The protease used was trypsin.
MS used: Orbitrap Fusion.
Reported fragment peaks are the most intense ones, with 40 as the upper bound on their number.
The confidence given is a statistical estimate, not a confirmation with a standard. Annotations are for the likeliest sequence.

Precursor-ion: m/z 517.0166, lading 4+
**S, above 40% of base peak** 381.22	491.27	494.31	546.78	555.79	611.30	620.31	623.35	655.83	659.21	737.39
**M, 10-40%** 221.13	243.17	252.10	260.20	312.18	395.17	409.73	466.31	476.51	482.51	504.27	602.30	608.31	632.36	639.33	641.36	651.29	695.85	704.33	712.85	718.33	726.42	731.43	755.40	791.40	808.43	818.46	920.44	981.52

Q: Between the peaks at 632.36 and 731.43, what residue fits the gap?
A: They sit 99.07 apart, and that matches valine (V) (residue mass 99.07).

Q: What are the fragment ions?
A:
- y2-NH3, 243.17
- y2, 260.20
- b5-H2O^2, 312.18
- b3-H2O, 381.22
- y7^2, 409.73
- y8^2, 491.27
- b4-H2O, 494.31
- y4, 504.27
- y9-H2O^2, 546.78
- y9^2, 555.79
- y15^3, 608.31
- y10-H2O^2, 611.30
- y10^2, 620.31
- b5-H2O, 623.35
- y5, 632.36
- b5, 641.36
- y11^2, 655.83
- y12-NH3^2, 704.33
- y12^2, 712.85
- y6, 731.43
- b6-H2O, 737.39
- b6, 755.40
- b7-H2O, 808.43
- y7, 818.46
- y8, 981.52

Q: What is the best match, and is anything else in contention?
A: ELRLENAEEYSVKDEIK
Probability: 0.99
Not ruled out: none

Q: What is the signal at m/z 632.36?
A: Assignment for m/z 632.36: y5, i.e. the last 5 residues (KDEIK), charge 1+.

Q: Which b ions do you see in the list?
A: b5 and b6.